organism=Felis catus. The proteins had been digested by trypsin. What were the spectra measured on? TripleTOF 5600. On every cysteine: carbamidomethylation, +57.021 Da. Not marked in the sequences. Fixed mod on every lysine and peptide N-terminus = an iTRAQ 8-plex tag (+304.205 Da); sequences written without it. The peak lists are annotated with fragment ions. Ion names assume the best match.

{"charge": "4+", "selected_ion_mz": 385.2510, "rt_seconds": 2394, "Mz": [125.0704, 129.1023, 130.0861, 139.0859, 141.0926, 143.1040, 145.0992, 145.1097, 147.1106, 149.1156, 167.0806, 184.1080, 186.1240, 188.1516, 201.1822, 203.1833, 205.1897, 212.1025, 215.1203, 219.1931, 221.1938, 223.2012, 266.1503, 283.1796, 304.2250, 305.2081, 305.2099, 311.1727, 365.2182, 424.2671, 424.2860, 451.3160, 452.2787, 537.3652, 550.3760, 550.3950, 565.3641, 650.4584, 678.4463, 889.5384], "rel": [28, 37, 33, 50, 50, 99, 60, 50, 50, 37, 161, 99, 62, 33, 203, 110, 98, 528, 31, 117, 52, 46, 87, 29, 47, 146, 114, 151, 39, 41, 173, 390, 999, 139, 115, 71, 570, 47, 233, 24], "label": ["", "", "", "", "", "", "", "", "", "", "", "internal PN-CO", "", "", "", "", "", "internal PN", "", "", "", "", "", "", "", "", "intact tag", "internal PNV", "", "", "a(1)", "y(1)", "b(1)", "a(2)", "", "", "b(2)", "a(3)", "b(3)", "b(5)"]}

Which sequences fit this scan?
FIIPNVVK
Certainty: secure

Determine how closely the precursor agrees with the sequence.
m/z calculated: 385.2536. Resulting error: -6.8 ppm.

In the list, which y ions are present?
y1.

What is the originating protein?
L-lactate dehydrogenase (LDHA, A0ABI7YCM0), residues 148 to 155.